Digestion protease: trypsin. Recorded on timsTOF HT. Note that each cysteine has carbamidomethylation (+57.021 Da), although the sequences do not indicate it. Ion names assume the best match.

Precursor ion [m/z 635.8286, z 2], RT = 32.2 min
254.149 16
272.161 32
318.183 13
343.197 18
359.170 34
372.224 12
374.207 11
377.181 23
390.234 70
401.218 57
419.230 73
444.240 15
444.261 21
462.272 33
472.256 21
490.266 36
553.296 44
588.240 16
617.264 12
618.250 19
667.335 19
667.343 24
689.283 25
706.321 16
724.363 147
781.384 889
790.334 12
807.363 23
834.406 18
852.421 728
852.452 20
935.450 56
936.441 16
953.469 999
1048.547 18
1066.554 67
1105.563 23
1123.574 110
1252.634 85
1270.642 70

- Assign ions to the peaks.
  390.234 (y4), 553.296 (y5 +Y), 667.343 (y6 +N), 724.363 (y7 +G), 781.384 (y8 +G), 852.421 (y9 +A), 953.469 (y10 +T), 1066.554 (y11 +I), 1123.574 (y12 +G), 318.183 (b3 +FGI), 419.230 (b4 +T), 490.266 (b5 +A), 372.224 (y4-H2O), 834.406 (y9-H2O), 935.450 (y10-H2O), 936.441 (y10-NH3), 1048.547 (y11-H2O), 1105.563 (y12-H2O), 401.218 (b4-H2O), 472.256 (b5-H2O), 462.272 (a5), 1270.642 (prec), 254.149 (GIT-H2O internal), 272.161 (GIT internal), 343.197 (GITA internal)

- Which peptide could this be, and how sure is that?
  FGITAGGNYSGVK
Confidence in the match: 99%

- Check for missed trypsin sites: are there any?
  No, none.

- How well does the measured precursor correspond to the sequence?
  Calc. m/z 635.8250, error +5.7 ppm.

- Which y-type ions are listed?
  y4, y5, y6, y7, y8, y9, y10, y11 and y12.